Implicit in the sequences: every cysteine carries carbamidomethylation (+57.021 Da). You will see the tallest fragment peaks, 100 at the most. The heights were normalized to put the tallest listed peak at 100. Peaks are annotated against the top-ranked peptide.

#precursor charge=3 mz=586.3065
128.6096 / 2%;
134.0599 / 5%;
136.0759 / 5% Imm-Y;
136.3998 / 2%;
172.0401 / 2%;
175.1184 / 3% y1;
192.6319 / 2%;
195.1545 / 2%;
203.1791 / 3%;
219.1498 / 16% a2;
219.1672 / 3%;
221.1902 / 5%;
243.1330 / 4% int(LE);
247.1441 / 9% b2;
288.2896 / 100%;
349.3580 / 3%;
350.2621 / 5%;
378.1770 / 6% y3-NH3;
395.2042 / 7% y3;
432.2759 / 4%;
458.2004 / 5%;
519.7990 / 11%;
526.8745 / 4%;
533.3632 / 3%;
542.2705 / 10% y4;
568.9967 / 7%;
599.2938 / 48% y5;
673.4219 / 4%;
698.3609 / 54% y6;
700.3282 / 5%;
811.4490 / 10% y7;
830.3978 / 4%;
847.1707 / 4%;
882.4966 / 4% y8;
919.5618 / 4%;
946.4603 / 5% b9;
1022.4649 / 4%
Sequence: FVLESQGNAIVGFYGR
How sure: almost certain, 99%
Modifications: none
Formula: C81H121N21O23
Explained intensity: 48%
Residues whose order the peaks leave open: F1-V2, L3-N8, Y14-G15

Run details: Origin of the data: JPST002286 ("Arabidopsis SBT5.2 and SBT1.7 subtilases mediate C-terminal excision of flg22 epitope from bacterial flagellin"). The sample: organism: Arabidopsis thaliana; strain: Columbia; material: native 2D gel piece of submerged culture medium; genotype: wild type; medium: B5 liquid medium with 1% sucrose; extract: in-gel Lys-C/trypsin digest. enzyme=trypsin. Instrument: Q Exactive (fragmentation by HCD).